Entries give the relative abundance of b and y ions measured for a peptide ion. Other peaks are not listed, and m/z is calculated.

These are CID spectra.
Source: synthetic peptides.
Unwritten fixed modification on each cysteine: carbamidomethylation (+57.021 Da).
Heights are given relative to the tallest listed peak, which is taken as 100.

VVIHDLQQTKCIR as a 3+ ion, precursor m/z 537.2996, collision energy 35
175.119|1 [y1]; 199.144|8 [b2]; 225.147|1 [b4(2+)]; 288.203|1 [y2]; 312.228|3 [b3]
339.192|1 [y5(2+)]; 339.203|1 [b6(2+)]; 403.221|1 [y6(2+)]; 403.232|1 [b7(2+)]; 448.234|4 [y3]
449.287|4 [b4]; 467.250|1 [y7(2+)]; 467.261|1 [b8(2+)]; 517.785|2 [b9(2+)]; 523.792|16 [y8(2+)]
564.314|5 [b5]; 576.329|2 [y4]; 581.306|21 [y9(2+)]; 581.833|14 [b10(2+)]; 649.835|45 [y10(2+)]
677.376|5 [y5]; 677.398|5 [b6]; 706.377|100 [y11(2+)]; 718.390|1 [b12(2+)]; 755.912|6 [y12(2+)]
805.435|3 [y6]; 805.457|3 [b7]; 933.493|1 [y7]; 933.515|1 [b8]; 1034.563|1 [b9]
1046.578|2 [y8]; 1161.604|1 [y9]; 1162.658|1 [b10]

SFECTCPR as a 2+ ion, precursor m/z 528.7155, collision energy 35
175.119|2 [y1]; 235.108|38 [b2]; 267.129|1 [y4(2+)]; 272.172|50 [y2]; 347.144|1 [y5(2+)]
364.150|21 [b3]; 411.665|57 [y6(2+)]; 432.202|35 [y3]; 485.199|8 [y7(2+)]; 524.181|1 [b4]
533.250|6 [y4]; 625.229|9 [b5]; 693.281|68 [y5]; 785.259|14 [b6]; 822.323|100 [y6]
882.312|1 [b7]

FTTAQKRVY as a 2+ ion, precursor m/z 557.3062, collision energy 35
182.081|27 [y1]; 249.123|6 [b2]; 281.150|3 [y2]; 283.176|1 [y4(2+)]; 339.184|1 [b6(2+)]
347.206|2 [y5(2+)]; 350.171|1 [b3]; 382.724|6 [y6(2+)]; 417.235|11 [b7(2+)]; 421.208|5 [b4]
433.248|56 [y7(2+)]; 437.251|19 [y3]; 466.769|100 [b8(2+)]; 483.772|25 [y8(2+)]; 565.346|17 [y4]
677.362|2 [b6]; 693.404|22 [y5]; 764.441|21 [y6]; 833.463|5 [b7]; 865.489|22 [y7]
932.531|84 [b8]; 966.537|2 [y8]

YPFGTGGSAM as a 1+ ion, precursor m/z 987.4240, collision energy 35
308.127|1 [y3]; 365.149|1 [y4]; 408.192|12 [b3]; 422.170|5 [y5]; 465.213|10 [b4]
523.218|14 [y6]; 566.261|29 [b5]; 580.240|54 [y7]; 623.282|26 [b6]; 680.304|21 [b7]
727.308|58 [y8]; 767.336|44 [b8]; 824.361|100 [y9]; 838.373|84 [b9]

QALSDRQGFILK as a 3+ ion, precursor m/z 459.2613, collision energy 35
147.113|3 [y1]; 187.144|1 [y3(2+)]; 200.103|3 [b2]; 260.197|4 [y2]; 289.189|2 [y5(2+)]
313.187|2 [b3]; 336.177|2 [b6(2+)]; 353.218|3 [y6(2+)]; 373.281|5 [y3]; 400.206|3 [b7(2+)]
400.219|3 [b4]; 431.269|26 [y7(2+)]; 488.782|56 [y8(2+)]; 502.251|1 [b9(2+)]; 515.246|1 [b5]
520.349|4 [y4]; 532.298|100 [y9(2+)]; 558.793|2 [b10(2+)]; 577.371|13 [y5]; 588.840|55 [y10(2+)]
615.336|6 [b11(2+)]; 624.359|6 [y11(2+)]; 671.347|2 [b6]; 705.429|3 [y6]; 799.406|1 [b7]
1116.580|1 [b10]

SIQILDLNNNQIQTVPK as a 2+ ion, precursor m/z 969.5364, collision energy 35
329.182|5 [b3]; 343.234|8 [y3]; 442.266|9 [b4]; 444.282|14 [y4]; 521.288|1 [y9(2+)]
555.350|13 [b5]; 572.340|23 [y5]; 670.377|10 [b6]; 685.424|13 [y6]; 748.907|4 [y13(2+)]
783.461|15 [b7]; 805.449|5 [y14(2+)]; 813.483|9 [y7]; 869.478|12 [y15(2+)]; 897.504|9 [b8]
926.020|1 [y16(2+)]; 927.526|18 [y8]; 1011.547|7 [b9]; 1041.569|27 [y9]; 1125.590|5 [b10]
1155.612|50 [y10]; 1253.648|10 [b11]; 1268.696|15 [y11]; 1366.733|32 [b12]; 1383.723|40 [y12]
1494.791|21 [b13]; 1496.807|16 [y13]; 1595.839|16 [b14]; 1609.891|3 [y14]; 1694.907|100 [b15]
1737.949|1 [y15]; 1791.960|1 [b16]